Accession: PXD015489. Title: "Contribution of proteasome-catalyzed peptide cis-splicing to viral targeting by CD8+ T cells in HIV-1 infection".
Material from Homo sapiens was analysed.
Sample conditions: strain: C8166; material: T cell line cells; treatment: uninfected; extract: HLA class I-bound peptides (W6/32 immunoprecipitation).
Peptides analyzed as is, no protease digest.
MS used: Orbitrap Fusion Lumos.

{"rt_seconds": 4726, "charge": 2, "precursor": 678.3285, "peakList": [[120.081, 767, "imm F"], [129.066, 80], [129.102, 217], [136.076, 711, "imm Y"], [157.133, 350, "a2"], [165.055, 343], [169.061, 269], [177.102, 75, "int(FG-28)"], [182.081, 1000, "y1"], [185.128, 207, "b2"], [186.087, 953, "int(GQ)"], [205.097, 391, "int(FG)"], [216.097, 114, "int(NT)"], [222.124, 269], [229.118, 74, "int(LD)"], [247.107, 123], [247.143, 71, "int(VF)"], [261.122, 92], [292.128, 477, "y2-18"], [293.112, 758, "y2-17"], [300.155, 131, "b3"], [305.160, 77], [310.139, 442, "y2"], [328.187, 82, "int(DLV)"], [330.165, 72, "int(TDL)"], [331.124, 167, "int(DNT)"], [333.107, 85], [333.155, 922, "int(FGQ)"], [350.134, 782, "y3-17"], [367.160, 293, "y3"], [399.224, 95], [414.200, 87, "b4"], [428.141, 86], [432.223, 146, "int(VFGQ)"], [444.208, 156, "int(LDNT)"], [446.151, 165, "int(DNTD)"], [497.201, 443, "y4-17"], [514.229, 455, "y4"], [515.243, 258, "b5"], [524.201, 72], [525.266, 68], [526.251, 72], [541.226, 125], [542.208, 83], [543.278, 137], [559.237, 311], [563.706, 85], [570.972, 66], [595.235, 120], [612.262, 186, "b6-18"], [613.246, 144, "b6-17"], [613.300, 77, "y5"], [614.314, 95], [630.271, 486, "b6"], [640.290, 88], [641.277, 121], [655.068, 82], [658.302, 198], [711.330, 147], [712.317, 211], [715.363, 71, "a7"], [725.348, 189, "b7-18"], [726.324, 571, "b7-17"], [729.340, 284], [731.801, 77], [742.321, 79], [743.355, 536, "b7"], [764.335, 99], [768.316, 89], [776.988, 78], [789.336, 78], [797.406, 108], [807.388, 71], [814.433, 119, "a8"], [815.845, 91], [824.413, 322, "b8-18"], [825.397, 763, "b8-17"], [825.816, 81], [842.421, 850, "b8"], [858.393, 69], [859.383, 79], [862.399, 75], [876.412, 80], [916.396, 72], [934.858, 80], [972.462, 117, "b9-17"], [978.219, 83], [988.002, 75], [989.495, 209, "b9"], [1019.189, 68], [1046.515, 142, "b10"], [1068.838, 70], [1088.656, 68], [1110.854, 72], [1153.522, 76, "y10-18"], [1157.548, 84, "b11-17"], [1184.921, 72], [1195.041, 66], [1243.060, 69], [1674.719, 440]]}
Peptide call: ALDNTDLVFGQY
Certainty: near certain
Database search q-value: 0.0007
Protein: 2-oxoisovalerate dehydrogenase subunit alpha, mitochondrial (BCKDHA, P12694)
Order not shown by the fragments: A1-L2